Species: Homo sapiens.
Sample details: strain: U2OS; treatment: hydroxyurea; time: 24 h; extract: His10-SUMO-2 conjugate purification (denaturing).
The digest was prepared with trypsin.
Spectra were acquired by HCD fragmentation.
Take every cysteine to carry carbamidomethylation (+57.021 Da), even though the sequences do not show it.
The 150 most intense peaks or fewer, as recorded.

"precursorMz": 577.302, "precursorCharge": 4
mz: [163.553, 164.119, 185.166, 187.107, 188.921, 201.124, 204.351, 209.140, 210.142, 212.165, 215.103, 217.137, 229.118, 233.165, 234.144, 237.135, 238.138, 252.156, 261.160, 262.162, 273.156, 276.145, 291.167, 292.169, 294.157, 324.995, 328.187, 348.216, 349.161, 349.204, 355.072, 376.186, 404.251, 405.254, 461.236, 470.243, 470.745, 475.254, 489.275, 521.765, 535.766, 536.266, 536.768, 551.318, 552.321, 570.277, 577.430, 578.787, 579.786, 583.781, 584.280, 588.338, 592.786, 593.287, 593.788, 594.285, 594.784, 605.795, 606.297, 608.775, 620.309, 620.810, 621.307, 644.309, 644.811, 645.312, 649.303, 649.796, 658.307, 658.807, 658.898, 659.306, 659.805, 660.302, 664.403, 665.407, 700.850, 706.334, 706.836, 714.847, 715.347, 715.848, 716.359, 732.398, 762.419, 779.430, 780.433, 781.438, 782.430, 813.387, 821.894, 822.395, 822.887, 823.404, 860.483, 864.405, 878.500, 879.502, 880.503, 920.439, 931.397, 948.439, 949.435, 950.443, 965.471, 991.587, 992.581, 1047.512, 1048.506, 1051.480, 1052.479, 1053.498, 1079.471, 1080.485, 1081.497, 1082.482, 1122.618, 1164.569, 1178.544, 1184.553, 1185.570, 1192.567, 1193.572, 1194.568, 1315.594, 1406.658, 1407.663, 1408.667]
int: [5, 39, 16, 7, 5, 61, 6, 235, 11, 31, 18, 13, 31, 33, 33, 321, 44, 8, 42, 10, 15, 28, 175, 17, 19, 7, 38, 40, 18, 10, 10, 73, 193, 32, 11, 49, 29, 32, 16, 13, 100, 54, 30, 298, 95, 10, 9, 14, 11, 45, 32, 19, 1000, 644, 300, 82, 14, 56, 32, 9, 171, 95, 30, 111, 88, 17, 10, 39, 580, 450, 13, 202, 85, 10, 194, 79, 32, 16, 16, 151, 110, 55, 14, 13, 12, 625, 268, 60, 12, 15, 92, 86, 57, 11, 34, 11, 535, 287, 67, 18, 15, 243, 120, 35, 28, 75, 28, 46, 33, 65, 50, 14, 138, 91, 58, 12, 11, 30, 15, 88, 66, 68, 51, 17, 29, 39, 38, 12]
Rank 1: HVGPSGRFTMNMLVDIFLGSK (99%)
Elemental formula: C103H164N28O28S2; Matched intensity: 78%; Species: Homo sapiens
Annotation: y2 234.144, y3 291.167, y4 404.251, y5 551.318, y6 664.403, y7 779.430, y8 878.500, y9 991.587, y10 1122.618, b2 237.135, b3 294.157, b9++ 470.243, b10++ 535.766, b11 1184.553, b11++ 592.786, b12 1315.594, b12++ 658.307, b13++ 714.847, b15++ 821.894, y3-H2O 273.156, y8-H2O 860.483, b3-H2O 276.145, b9-H2O++ 461.236, b10-NH3 1053.498, b11-H2O++ 583.781, b12-H2O++ 649.303, b12-NH3++ 649.796, b13-NH3++ 706.334, b15-NH3++ 813.387, a2 209.140, int VD-CO 187.107, int DI-CO 201.124, int VD 215.103, int DI 229.118, int IF-CO 233.165, int IF 261.160, int LVD 328.187, int DIF 376.186, int VDIF 475.254, int DIFL 489.275, int RFTM 536.266, a2 isotope 210.142, b2 isotope 238.138, int IF isotope 262.162, y3 isotope 292.169, y4 isotope 405.254, b9++ isotope 470.745, y5 isotope 552.321, b11-H2O++ isotope 584.280, b11++ isotope 593.287, b11++ 2nd isotope 593.788, b11++ 3rd isotope 594.285, b12++ isotope 658.807, b12++ 2nd isotope 659.306, b12++ 3rd isotope 659.805, y6 isotope 665.407, b13-NH3++ isotope 706.836, b13++ isotope 715.347, b13++ 2nd isotope 715.848, y7 isotope 780.433, y7 2nd isotope 781.438, b15++ isotope 822.395, y8 isotope 879.502, y8 2nd isotope 880.503